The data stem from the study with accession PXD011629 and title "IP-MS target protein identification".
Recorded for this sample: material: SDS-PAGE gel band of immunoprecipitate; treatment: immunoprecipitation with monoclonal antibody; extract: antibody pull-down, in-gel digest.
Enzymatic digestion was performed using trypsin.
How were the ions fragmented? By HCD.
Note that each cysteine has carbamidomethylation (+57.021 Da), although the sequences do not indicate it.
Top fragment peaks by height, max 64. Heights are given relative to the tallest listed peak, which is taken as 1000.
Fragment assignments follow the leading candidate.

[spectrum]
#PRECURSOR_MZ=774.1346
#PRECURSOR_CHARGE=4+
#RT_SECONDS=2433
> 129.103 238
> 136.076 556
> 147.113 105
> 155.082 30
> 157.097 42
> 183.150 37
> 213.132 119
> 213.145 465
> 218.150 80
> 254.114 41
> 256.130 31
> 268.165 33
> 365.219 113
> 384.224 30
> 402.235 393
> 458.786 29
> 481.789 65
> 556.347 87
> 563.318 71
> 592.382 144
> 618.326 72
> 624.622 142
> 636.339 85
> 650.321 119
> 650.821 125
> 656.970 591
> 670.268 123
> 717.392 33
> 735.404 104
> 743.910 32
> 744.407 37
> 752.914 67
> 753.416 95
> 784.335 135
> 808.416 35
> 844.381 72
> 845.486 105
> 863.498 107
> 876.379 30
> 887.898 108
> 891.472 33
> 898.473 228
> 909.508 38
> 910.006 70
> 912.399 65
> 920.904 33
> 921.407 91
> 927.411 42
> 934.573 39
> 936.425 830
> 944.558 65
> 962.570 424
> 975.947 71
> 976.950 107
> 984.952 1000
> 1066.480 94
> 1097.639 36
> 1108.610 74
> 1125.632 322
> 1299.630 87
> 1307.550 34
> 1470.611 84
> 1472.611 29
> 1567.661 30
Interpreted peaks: 147.113 -> y1 +K; 218.150 -> y2 +A; 402.235 -> y4 +PS; 636.339 -> y6 +AY; 808.416 -> y8 +AT; 1299.630 -> y12; 650.321 -> y12++; 844.381 -> y16++; 887.898 -> y17++ +S; 936.425 -> y18++ +P; 624.622 -> y18+++; 984.952 -> y19++ +P; 656.970 -> y19+++; 1066.480 -> y20++ +Y; 592.382 -> b6; 863.498 -> b9 +PSS; 962.570 -> b10 +V; 481.789 -> b10++; 1125.632 -> b11 +Y; 563.318 -> b11++; 129.103 -> y1-H2O; 384.224 -> y4-H2O; 618.326 -> y6-H2O; 975.947 -> y19-H2O++; 845.486 -> b9-H2O; 944.558 -> b10-H2O; 1108.610 -> b11-NH3; 934.573 -> a10; 1097.639 -> a11; 155.082 -> int(PG); 256.130 -> int(PSA); 268.165 -> int(PGL); 365.219 -> int(PPGL); 136.076 -> Y immonium; 650.821 -> y12++ isotope
ID: KVPPGLPSSVYPPSSGEDYGRDATAYPSAK 90%
Mods: none | Theoretical neutral mass: 3092.5091 Da | Backbone bonds with an ion: 13 of 29 | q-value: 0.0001 | Source protein: Transcription factor E2-alpha (TCF3, P15923) | Organism: Homo sapiens | Residues the ladder does not order: K1-L6, P7-S9, S15-D18, Y19-D22, A23-T24, A25-Y26, P27-S28